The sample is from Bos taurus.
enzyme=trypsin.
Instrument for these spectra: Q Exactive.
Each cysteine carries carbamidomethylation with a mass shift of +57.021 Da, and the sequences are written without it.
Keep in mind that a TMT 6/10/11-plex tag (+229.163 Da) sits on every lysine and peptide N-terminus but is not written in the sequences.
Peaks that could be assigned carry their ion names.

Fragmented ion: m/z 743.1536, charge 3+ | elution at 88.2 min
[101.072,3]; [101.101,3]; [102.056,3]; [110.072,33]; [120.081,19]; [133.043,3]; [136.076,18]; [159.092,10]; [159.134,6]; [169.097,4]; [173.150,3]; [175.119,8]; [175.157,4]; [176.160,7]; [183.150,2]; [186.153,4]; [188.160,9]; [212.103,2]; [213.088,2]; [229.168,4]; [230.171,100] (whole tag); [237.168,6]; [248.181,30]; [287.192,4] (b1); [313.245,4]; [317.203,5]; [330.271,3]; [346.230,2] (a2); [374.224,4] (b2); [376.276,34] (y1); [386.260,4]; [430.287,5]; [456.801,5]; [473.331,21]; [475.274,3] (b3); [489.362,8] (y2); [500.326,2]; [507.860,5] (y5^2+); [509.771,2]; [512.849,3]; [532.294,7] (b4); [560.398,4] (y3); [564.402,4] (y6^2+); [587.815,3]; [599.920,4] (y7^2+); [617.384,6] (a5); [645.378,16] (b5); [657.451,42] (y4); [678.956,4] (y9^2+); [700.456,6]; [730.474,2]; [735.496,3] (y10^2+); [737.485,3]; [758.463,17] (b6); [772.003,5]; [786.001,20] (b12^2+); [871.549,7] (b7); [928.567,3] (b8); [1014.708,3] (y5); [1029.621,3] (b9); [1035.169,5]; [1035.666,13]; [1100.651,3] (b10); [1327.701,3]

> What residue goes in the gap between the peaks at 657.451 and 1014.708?
They sit 357.257 apart, and that matches lysine (K) with a TMT 6/10/11-plex tag (residue mass 357.258).

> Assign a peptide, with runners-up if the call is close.
GSTGLIIGTALKPALK
Est. probability: 99%

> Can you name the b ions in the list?
b1, b2, b3, b4, b5, b6, b7, b8, b9, b10 and b12.

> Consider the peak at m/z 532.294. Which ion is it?
The annotation at m/z 532.294 is b4, which stands for the first 4 residues (GSTG), charge 1+.

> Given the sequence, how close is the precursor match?
The theoretical value, m/z 743.1501, yields a relative error of +4.8 ppm.